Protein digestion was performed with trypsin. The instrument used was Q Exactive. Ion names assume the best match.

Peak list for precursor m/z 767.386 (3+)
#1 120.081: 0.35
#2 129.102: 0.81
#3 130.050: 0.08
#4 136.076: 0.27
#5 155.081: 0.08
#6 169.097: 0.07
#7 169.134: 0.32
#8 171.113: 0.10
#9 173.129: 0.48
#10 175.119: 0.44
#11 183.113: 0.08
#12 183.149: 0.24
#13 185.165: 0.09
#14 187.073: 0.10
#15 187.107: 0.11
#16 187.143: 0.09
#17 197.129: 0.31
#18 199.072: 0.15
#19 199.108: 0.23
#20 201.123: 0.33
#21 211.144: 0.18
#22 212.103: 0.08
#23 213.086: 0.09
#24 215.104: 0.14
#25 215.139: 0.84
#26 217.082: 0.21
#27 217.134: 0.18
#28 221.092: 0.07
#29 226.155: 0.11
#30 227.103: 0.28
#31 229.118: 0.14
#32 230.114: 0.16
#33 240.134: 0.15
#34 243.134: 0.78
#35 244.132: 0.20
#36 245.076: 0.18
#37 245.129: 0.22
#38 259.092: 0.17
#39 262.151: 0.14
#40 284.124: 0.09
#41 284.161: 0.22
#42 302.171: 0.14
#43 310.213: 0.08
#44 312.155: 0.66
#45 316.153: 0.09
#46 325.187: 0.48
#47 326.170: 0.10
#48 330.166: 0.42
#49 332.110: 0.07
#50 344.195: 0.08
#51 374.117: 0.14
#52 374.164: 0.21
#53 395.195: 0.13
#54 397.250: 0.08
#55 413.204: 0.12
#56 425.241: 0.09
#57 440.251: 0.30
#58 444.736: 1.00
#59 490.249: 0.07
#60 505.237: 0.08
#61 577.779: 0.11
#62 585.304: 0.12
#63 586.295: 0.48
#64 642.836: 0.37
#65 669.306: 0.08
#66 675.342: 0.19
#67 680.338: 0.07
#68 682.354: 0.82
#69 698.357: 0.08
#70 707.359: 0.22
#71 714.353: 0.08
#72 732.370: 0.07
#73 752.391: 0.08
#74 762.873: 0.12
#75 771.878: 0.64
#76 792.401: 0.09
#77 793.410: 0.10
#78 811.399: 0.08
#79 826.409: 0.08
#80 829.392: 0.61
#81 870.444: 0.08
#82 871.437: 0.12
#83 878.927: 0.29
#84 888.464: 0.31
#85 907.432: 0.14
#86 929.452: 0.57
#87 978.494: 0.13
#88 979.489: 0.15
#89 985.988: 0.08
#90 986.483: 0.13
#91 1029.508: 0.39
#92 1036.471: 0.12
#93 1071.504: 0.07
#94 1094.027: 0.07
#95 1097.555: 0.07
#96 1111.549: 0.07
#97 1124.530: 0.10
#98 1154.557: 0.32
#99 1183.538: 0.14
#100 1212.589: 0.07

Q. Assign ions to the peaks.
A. 175.12: y1 +R; 505.24: y5; 675.34: y7 +GL; 888.46: y9 +GR; 444.74: y9^2+; 586.30: y12^2+ +PAD; 642.84: y13^2+ +L; 707.36: y14^2+ +E; 771.88: y15^2+ +E; 829.39: y16^2+ +D; 878.93: y17^2+ +V; 929.45: y18^2+ +T; 985.99: y19^2+ +I; 1029.51: y20^2+ +S; 1094.03: y21^2+ +E; 243.13: b2 +IE; 330.17: b3 +S; 871.44: y9-NH3; 1154.56: y12-NH3; 577.78: y12-NH3^2+; 698.36: y14-H2O^2+; 762.87: y15-H2O^2+; 312.16: b3-H2O; 425.24: b4-H2O; 1111.55: b10-H2O; 215.14: a2; 302.17: a3; 169.10: internal PA; 171.11: internal GL; 173.13: internal SI-CO; 183.11: internal SI-H2O; 183.15: internal LP-CO; 187.07: internal AD; 187.11: internal VD-CO; 199.07: internal ES-H2O; 201.12: internal SI; 211.14: internal LP; 215.10: internal VD; 217.08: internal ES; 245.08: internal DE; 259.09: internal EE; 284.12: internal PAD; 316.15: internal TVD; 374.12: internal DEE; 986.48: y19^2+ iso1

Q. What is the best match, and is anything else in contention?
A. IESITVDEELPADGRGLGSGER
Certainty: confident

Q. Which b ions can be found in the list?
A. b2 and b3.

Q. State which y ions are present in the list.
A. y1, y5, y7, y9, y12, y13, y14, y15, y16, y17, y18, y19, y20 and y21.